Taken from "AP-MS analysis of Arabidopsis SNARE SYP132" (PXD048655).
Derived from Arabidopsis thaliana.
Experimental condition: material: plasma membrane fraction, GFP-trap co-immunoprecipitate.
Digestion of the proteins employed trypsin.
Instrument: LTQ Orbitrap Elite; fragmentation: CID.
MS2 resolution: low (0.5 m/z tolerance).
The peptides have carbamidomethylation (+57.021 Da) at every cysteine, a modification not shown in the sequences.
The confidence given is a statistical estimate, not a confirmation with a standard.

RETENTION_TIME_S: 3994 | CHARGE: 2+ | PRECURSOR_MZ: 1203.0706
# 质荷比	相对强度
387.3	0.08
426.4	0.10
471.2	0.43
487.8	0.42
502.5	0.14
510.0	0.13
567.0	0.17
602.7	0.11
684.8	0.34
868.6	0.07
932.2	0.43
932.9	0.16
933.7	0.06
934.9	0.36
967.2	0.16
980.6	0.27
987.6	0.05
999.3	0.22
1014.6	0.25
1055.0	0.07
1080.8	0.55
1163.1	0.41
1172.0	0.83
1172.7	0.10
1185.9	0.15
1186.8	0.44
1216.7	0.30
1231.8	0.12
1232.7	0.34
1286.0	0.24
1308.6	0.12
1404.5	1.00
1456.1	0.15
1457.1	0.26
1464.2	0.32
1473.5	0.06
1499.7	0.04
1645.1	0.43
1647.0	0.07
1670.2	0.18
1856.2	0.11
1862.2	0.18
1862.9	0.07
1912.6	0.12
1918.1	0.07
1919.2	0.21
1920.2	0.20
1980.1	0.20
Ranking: {"DMAIIAM[Oxidation]GIEIESHEFDPVGSK": "probable, 85%"}
Error: -1.0 ppm | Share of listed intensity explained: 15% | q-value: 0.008 | Source protein: Glutathione S-transferase F6 (GSTF6, P42760) | Position in protein: 92-113 | Taxon: Arabidopsis thaliana | Order taken from the database: D1-I5, A6-I9, E10-I11, E12-F16, P18-K22
Fragment annotation: y5 487.8, y6 602.7, y11 1231.8, y17 1862.2, b9 932.9, b17 1919.2, b12-H2O 1286.0, b9 isotope 933.7, b17 isotope 1920.2